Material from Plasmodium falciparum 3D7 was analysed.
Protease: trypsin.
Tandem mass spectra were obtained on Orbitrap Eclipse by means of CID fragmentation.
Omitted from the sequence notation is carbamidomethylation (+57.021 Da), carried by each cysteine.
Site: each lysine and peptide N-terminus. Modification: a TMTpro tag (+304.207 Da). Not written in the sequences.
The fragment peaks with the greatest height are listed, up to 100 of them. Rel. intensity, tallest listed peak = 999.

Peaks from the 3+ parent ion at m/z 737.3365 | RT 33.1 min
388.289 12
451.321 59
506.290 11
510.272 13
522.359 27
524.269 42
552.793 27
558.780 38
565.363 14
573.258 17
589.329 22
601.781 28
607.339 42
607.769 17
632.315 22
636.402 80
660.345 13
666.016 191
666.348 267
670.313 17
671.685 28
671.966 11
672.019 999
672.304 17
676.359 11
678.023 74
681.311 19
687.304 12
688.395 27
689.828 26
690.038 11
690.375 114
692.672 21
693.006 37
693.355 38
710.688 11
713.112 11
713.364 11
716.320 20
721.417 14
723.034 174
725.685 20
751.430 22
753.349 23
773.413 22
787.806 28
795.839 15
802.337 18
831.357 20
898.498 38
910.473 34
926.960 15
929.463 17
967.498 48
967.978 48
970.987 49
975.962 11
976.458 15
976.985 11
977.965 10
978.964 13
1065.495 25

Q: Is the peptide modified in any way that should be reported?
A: Yes. Present: phosphorylation on S5 and phosphorylation on S8.

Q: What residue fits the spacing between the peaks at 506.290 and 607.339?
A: The separation is 101.049, consistent with threonine (T) at residue mass 101.048.

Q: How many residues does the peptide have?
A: Residue count: 13.

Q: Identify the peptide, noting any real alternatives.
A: SNTPS[+79.9663]HHS[+79.9663]FDNAK - 0.90 / SNT[+79.9663]PSHHS[+79.9663]FDNAK - 0.10
Same sequence; the site is what is uncertain.

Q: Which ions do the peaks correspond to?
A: 451.321 y1; 522.359 y2; 636.402 y3; 751.430 y4; 898.498 y5; 1065.495 y6; 601.781 y7++; 670.313 y8++; 802.337 y10++; 506.290 b2; 607.339 b3; 573.258 b7++; 787.806 b10++; 552.793 y7-H3PO4++; 753.349 y10-H3PO4++; 589.329 b3-H2O; 773.413 b5-H3PO4; 910.473 b6-H3PO4; 524.269 b7-H3PO4++; 607.769 b8-H3PO4++; 795.839 b11-H3PO4++; 831.357 b12-H3PO4++

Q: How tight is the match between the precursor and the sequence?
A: The mass error is +1.1 ppm, as the calculated m/z is 737.3357.

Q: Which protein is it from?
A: GYF domain-containing protein (PF3D7_0604500, C6KSP3), residues 806 to 818.

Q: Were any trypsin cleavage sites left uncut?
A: Missed cleavages: none.